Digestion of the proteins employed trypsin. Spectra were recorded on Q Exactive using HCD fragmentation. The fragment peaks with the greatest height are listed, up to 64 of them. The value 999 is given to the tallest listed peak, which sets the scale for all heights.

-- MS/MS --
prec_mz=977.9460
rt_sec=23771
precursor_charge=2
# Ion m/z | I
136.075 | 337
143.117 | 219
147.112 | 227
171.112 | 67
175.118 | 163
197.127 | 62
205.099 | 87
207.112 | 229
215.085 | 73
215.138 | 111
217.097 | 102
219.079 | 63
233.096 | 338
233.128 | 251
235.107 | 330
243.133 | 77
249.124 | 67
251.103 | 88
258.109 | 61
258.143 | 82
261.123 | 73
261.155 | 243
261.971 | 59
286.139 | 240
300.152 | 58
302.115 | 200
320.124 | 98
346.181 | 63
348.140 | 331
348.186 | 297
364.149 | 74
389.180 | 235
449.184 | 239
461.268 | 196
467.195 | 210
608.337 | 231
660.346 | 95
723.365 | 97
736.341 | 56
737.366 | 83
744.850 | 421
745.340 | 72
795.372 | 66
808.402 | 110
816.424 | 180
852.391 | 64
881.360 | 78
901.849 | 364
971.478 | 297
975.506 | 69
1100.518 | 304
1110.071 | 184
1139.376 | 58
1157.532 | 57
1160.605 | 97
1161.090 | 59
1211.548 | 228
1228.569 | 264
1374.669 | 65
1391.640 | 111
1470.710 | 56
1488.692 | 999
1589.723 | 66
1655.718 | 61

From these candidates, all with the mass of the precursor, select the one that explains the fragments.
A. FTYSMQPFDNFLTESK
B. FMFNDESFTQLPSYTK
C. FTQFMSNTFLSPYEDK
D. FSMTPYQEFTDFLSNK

D, i.e. FSMTPYQEFTDFLSNK.

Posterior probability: 99%
Peak assignments: 1488.692 = y12 | 744.850 = y12(2+) | 233.096 = int(MT) | 136.075 = immonium Y | 348.140 = b3-H2O | 235.107 = b2 | 1100.518 = y9 | 348.186 = y3 | 971.478 = y8 | 1228.569 = y10 | 233.128 = int(PY-CO) | 261.155 = y2 | 449.184 = b4-H2O | 389.180 = int(PYQ) | 608.337 = y5 | 207.112 = a2 | 1211.548 = y10-NH3 | 147.112 = y1 | 467.195 = b4 | 302.115 = int(SMT-H2O) | 461.268 = y4 | 1391.640 = y11 | 217.097 = b2-H2O | 320.124 = int(SMT) | 723.365 = y6 | 205.099 = int(MT-CO) | 364.149 = int(FTD) | 215.085 = int(MT-H2O) | 261.123 = int(PY) | 249.124 = int(FT) | 795.372 = y13(2+) | 1589.723 = y13 | 852.391 = y14-NH3(2+) | 219.079 = int(SM) | 258.109 = int(QE) | 736.341 = y12-NH3(2+)